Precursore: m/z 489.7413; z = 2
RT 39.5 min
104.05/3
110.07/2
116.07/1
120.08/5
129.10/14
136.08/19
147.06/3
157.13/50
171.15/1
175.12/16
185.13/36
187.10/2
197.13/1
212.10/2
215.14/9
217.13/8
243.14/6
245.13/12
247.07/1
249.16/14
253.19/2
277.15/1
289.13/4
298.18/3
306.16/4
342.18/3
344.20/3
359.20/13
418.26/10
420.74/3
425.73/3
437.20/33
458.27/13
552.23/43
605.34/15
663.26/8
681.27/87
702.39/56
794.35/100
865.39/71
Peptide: LAIEDMMR - 99%
Modified residues: none; Molecular formula: C40H71N11O13S2; Monoisotopic mass: 977.4674 Da; Error: +0.6 ppm; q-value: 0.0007; Order not shown by the fragments: none
Fragment assignments:
175.12 → y1+
306.16 → y2+
437.20 → y3+
552.23 → y4+
681.27 → y5+
794.35 → y6+
865.39 → y7+
185.13 → b2+
289.13 → y2-NH3+
663.26 → y5-H2O+
157.13 → a2+
215.14 → int. IE-CO
243.14 → int. IE
104.05 → immonium M

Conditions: Digested with trypsin.